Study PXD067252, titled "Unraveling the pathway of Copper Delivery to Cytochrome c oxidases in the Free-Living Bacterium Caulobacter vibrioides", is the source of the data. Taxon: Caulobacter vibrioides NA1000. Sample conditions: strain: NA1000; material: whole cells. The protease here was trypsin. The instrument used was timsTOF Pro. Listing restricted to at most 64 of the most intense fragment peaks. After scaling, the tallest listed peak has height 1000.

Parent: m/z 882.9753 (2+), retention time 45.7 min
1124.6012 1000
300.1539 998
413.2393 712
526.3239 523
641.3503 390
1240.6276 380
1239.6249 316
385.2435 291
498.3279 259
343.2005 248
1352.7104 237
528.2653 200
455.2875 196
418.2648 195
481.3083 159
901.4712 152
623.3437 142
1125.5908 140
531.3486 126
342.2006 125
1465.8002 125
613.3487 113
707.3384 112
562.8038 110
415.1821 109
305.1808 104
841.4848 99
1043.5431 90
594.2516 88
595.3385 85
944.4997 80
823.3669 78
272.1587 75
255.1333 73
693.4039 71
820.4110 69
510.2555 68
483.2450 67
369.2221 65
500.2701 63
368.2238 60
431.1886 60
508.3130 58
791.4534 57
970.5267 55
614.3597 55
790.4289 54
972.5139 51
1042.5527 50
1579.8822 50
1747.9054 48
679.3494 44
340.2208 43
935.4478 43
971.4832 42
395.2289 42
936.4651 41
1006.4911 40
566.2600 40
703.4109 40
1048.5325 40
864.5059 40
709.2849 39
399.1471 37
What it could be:
- GELLLDPGEFYILASK (0.99)
PTMs: none; Formula: C83H129N17O25; Monoisotopic mass: 1763.9346 Da; Explained intensity: 70%; Cleavages seen: 9 of 15; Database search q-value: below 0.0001; Taxon: Caulobacter vibrioides
Explained peaks:
1124.6012 y10
300.1539 b3
413.2393 b4
526.3239 b5
641.3503 b6
1240.6276 y11 M+1
1239.6249 y11
385.2435 a4
498.3279 a5
1352.7104 y12
455.2875 int LLLD
418.2648 y4
623.3437 b6-H2O
531.3486 y5
342.2006 int LLD
1465.8002 y13
707.3384 int PGEFYI
562.8038 y10++
305.1808 y3
841.4848 y7
594.2516 int PGEFY
272.1587 a3
508.3130 b5-H2O
970.5267 y8
395.2289 b4-H2O